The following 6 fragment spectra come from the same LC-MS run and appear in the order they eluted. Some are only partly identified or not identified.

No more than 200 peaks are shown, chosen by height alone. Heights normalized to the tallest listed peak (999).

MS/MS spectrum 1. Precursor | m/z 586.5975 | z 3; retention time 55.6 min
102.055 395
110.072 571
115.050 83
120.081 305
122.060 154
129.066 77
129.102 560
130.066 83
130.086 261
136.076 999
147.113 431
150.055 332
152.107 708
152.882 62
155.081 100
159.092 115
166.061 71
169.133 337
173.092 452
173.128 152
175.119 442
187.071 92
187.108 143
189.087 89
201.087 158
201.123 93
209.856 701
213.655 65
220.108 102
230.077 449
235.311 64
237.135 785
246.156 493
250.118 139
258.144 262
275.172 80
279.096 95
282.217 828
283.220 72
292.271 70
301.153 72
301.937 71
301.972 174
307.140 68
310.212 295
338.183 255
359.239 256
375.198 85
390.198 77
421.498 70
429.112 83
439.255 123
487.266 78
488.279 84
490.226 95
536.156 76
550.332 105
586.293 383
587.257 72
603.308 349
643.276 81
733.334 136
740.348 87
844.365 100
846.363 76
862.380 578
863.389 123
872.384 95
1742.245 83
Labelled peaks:
immonium E 102.055
immonium F 120.081
y1 175.119
b2 189.087
y2 246.156
y3 375.198
y4 490.226
y13-NH3++ 733.334
Candidates:
1) TSSESSLSDFLNDEAR, probability 0.65

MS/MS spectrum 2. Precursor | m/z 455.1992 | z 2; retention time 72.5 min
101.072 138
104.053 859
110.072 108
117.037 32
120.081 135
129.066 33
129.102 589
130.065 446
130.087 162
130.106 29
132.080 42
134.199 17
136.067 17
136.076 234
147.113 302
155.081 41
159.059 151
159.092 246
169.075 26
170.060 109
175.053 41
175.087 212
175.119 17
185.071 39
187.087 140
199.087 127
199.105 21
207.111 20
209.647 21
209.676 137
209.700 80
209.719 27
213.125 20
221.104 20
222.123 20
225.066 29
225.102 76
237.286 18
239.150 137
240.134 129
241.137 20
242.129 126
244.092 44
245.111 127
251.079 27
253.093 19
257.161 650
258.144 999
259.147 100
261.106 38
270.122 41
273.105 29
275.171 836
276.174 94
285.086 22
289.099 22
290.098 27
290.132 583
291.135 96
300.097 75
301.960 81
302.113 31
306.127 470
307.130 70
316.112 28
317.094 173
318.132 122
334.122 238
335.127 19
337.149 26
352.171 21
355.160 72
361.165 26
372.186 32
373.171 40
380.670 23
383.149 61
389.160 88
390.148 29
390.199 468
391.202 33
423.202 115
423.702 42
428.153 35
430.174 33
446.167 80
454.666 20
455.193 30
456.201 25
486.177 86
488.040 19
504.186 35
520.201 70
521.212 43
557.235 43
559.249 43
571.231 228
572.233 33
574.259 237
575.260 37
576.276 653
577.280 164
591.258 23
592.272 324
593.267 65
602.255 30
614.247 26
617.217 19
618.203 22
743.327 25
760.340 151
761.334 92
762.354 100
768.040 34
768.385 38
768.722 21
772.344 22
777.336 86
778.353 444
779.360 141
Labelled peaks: none made
Candidates: unidentified

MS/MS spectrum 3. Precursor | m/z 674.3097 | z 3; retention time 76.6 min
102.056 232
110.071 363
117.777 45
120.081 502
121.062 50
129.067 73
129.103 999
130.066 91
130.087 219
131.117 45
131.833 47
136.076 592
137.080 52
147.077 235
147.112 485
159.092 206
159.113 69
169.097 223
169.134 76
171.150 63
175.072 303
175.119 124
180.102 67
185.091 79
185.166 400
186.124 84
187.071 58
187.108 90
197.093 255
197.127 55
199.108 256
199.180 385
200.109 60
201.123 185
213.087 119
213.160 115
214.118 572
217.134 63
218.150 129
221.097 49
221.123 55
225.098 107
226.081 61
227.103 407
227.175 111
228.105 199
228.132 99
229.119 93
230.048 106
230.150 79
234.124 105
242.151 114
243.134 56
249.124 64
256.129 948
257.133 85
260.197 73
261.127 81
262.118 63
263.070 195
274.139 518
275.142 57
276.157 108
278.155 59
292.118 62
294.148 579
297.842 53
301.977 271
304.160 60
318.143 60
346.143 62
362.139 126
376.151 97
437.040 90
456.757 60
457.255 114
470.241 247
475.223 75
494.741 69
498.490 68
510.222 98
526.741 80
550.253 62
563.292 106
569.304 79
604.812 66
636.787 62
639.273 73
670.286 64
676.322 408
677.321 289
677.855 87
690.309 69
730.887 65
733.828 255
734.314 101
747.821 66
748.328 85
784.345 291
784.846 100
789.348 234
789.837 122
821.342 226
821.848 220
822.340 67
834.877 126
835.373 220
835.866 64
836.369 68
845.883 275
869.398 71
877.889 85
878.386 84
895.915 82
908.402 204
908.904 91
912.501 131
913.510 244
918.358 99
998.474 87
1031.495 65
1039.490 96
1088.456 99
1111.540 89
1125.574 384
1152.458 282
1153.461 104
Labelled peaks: none made
Candidates: none found

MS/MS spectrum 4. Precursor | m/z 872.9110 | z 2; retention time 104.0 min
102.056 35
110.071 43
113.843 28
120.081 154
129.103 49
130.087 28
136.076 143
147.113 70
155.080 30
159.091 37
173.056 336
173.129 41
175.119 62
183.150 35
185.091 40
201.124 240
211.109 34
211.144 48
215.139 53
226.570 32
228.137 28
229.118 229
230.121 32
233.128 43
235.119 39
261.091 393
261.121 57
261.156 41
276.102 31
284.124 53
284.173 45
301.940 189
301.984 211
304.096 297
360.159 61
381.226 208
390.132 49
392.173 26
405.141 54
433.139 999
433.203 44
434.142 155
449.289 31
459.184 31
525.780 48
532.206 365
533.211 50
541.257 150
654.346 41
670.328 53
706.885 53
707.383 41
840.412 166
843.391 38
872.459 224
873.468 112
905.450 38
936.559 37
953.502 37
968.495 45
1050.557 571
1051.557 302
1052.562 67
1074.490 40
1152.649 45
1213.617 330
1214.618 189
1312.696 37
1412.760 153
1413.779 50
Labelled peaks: none made
Candidates: not identified

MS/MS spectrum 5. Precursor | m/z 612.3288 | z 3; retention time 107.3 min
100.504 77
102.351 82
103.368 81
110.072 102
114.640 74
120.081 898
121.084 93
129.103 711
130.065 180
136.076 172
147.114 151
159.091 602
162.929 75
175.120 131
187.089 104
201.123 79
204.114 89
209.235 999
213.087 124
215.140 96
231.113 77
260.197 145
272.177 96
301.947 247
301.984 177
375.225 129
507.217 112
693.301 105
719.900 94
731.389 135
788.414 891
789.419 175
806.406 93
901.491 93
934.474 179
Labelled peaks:
immonium F 120.081
immonium F isotope 121.084
y1-H2O 129.103
y1 147.114
immonium W 159.091
internal-PD 213.087
y2 260.197
y3 375.225
internal-PDFFW 693.301
y7 731.389
y8 788.414
y8 isotope 789.419
y9 901.491
b7 934.474
Candidates:
1) LKPDFFWLGGGEIDLK, probability 0.90
Modifications: none
Elemental formula: C89H131N19O23
Share of listed intensity explained: 58%
Stretches of unproven order: L1-W7, G10-I13

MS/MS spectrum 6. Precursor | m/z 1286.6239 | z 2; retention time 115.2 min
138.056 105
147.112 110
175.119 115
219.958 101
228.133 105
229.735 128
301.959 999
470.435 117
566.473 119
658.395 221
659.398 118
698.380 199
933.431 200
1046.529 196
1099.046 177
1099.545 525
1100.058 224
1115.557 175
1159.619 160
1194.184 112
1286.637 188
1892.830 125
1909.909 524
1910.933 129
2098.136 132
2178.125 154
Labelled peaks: none made
Candidates: unknown

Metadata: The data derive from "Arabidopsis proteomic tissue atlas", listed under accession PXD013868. Material from Arabidopsis thaliana was analysed. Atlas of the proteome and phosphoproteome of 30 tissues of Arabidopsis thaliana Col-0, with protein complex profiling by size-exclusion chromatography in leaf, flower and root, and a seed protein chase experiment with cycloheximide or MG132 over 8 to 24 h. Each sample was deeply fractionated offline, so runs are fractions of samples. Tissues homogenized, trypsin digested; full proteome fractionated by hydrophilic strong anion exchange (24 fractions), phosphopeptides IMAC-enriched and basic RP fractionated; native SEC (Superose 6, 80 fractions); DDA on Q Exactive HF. Conditions of this sample: strain: Columbia-0; genotype: wild type. Digestion: trypsin. The instrument in this experiment was Q Exactive HF; ions were fragmented by HCD.